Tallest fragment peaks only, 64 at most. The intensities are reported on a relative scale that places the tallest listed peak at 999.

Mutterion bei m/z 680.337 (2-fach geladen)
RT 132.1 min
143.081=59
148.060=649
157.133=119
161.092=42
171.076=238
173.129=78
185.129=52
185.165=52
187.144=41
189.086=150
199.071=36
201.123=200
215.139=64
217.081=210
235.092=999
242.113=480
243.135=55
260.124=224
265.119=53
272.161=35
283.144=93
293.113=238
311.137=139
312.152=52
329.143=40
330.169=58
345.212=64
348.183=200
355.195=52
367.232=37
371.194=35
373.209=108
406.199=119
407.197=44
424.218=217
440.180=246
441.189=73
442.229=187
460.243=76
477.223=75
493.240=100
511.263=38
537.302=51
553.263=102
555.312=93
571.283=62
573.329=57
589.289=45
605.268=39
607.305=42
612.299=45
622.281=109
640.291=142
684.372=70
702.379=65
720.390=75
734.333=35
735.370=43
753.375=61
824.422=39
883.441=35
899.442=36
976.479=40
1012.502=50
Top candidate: STAISLFYELSE
Estimated probability: 99%
Modifications: none; Formula: C62H94N12O22; Monoisotopic mass: 1358.6606 Da; Backbone bonds with an ion: 10 of 11; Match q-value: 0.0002; Neutral mass: 1358.659 Da; Cleavage: one end was not made by the enzyme; Order not fixed by the main ion series: S1-T2
Fragment assignments: 148.060 (y1), 157.133 (int(AI-CO)), 161.092 (a2), 171.076 (b2-H2O), 173.129 (int(IS-CO)), 185.129 (int(AI)), 189.086 (b2), 201.123 (int(IS)), 215.139 (int(EL-CO)), 217.081 (y2-H2O), 235.092 (y2), 242.113 (b3-H2O), 243.135 (int(EL)), 260.124 (b3), 265.119 (int(YE-CO)), 272.161 (int(AIS)), 283.144 (int(FY-CO)), 293.113 (int(YE)), 311.137 (int(FY)), 330.169 (y3-H2O), 345.212 (a4), 348.183 (y3), 355.195 (b4-H2O), 373.209 (b4), 406.199 (int(YEL)), 440.180 (int(FYE)), 442.229 (b5-H2O), 460.243 (b5), 477.223 (y4), 553.263 (int(LFYE)), 555.312 (b6-H2O), 573.329 (b6), 622.281 (y5-H2O), 640.291 (y5), 702.379 (b7-H2O), 720.390 (b7), 883.441 (b8), 1012.502 (b9)

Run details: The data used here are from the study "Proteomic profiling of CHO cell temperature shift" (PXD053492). Species: Cricetulus griseus. Experimental condition: strain: CHO-K1 (monoclonal antibody producing); material: cells; medium: SFM-II; treatment: temperature shift to 31 °C. Digest: trypsin. Instrument used: Orbitrap Eclipse. Fragmentation used: HCD.